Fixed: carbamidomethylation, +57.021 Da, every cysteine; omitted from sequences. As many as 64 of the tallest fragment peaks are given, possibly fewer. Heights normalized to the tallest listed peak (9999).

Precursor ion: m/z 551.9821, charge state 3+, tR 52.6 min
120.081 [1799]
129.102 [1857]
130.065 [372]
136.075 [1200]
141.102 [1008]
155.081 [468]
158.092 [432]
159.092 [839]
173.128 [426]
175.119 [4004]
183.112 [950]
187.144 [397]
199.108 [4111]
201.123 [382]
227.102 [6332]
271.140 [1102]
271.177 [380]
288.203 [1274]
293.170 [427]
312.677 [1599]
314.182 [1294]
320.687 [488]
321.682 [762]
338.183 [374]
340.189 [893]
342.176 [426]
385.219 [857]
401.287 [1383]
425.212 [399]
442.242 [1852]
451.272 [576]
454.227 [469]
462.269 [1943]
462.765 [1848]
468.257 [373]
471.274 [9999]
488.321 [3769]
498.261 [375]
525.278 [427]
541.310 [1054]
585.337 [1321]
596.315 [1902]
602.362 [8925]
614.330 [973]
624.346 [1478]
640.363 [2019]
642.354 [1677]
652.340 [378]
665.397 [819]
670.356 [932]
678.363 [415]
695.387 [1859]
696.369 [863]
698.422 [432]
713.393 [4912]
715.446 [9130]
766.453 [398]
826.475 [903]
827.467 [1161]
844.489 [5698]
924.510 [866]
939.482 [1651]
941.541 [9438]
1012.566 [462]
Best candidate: AK(gg)QVTAPELNSIIR
Conf.: 99%
Alternatives: none in contention
PTMs: a diglycine remnant of ubiquitin on K2; Chemical formula: C71H124N22O23; Calculated mass: 1652.9210 Da; Cleavages seen: 12 of 13; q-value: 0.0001; Protein's organism: Mus musculus
Annotation: 158.092 y1-NH3 | 173.128 internal-VT-CO | 175.119 y1 | 183.112 internal-VT-H2O | 199.108 internal-PE-CO | 201.123 internal-VT | 227.102 internal-PE | 271.177 y2-NH3 | 288.203 y2 | 293.170 y5-NH3(2+) | 312.677 b5-H2O(2+) | 314.182 b2 | 321.682 b5(2+) | 340.189 internal-PEL | 401.287 y3 | 425.212 b3-NH3 | 442.242 b3 | 454.227 internal-PELN | 462.269 y8-H2O(2+) | 462.765 y8-NH3(2+) | 471.274 y8(2+) | 488.321 y4 | 541.310 b4 | 585.337 y5-NH3 | 602.362 y5 | 624.346 b5-H2O | 642.354 b5 | 695.387 b6-H2O | 696.369 b6-NH3 | 698.422 y6-NH3 | 713.393 b6 | 715.446 y6 | 826.475 y7-H2O | 827.467 y7-NH3 | 844.489 y7 | 924.510 y8-NH3 | 939.482 b8 | 941.541 y8

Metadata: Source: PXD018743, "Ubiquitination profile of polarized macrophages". The sample derives from Mus musculus. Recorded for this sample: material: macrophages; treatment: lipopolysaccharide; extract: K-ε-GG ubiquitin remnant peptide enrichment. Protease for the digest: trypsin. MS/MS on Q Exactive, fragmentation by HCD.